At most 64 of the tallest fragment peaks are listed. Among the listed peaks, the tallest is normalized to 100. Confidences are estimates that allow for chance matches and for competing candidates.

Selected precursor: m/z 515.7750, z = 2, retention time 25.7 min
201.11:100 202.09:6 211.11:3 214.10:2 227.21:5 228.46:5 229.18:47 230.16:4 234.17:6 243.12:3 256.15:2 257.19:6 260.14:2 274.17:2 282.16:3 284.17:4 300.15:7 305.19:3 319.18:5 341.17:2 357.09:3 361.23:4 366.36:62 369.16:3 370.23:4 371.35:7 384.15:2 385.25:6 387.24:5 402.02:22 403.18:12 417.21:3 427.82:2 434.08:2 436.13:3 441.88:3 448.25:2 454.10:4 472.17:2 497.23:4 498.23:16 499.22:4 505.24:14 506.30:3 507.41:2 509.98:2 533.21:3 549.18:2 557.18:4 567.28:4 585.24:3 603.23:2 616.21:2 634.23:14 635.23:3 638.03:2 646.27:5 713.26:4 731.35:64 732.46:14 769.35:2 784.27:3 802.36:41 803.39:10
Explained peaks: 260.14 -> y_2 | 361.23 -> y_3 | 448.25 -> y_4 | 505.24 -> y_5 | 634.23 -> y_6 | 731.35 -> y_7 | 366.36 -> y_7²⁺ | 802.36 -> y_8 | 402.02 -> y_8²⁺ | 229.18 -> b_2 | 300.15 -> b_3 | 243.12 -> y_2-NH3 | 211.11 -> b_2-H2O | 282.16 -> b_3-H2O | 201.11 -> a_2 | 369.16 -> a_4 | 498.23 -> a_5 | 506.30 -> y_5 M+1 | 635.23 -> y_6 M+1 | 732.46 -> y_7 M+1 | 803.39 -> y_8 M+1
Suggested sequence: DIAPEGSTLK, 99%
Modifications: none
Calculated mass: 1029.5342 Da
Precursor error: +1.2 ppm
Matched intensity: 74%
Backbone bonds with an ion: 7 of 9
Measured neutral mass: 1029.535 Da

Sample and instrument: The sample was taken from Bacillus subtilis subsp. subtilis NCIB 3610 = ATCC 6051 = DSM 10. Sample conditions: strain: NCIB 3610; material: pellicle biofilm cells; time: 32 h. The proteins were cleaved with trypsin. Note that fragmentation was by HCD. Fragment masses are of low resolution, good to about 0.5 m/z.